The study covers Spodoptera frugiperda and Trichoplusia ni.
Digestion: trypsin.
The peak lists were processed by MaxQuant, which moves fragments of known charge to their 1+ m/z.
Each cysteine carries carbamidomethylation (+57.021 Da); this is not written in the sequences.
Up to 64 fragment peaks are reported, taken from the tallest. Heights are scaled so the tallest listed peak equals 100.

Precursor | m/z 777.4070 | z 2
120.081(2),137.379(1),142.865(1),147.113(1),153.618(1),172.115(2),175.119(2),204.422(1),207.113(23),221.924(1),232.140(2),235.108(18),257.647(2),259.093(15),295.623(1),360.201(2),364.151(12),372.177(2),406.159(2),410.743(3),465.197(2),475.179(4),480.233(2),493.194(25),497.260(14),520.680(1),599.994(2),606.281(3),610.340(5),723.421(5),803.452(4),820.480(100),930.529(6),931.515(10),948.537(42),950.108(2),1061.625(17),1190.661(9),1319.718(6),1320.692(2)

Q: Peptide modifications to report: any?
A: No modification to report.

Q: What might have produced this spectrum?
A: SFEEIQPLIHQGR
Confidence: very strong

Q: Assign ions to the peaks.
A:
- 120.081: immonium F
- 175.119: y1
- 207.113: a2
- 232.140: y2
- 235.108: b2
- 259.093: internal-EE
- 360.201: y3
- 364.151: b3
- 372.177: internal-EEI
- 406.159: internal-FEE
- 410.743: y7 2+
- 465.197: a4
- 475.179: b4-H2O
- 480.233: y4-NH3
- 493.194: b4
- 497.260: y4
- 606.281: b5
- 610.340: y5
- 723.421: y6
- 803.452: y7-NH3
- 820.480: y7
- 931.515: y8-NH3
- 948.537: y8
- 1061.625: y9
- 1190.661: y10
- 1319.718: y11

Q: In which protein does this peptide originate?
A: TBC1 domain family member 24 isoform X1 (LOC113506912, A0A7E5WXI2, Trichoplusia ni), residues 99 to 111.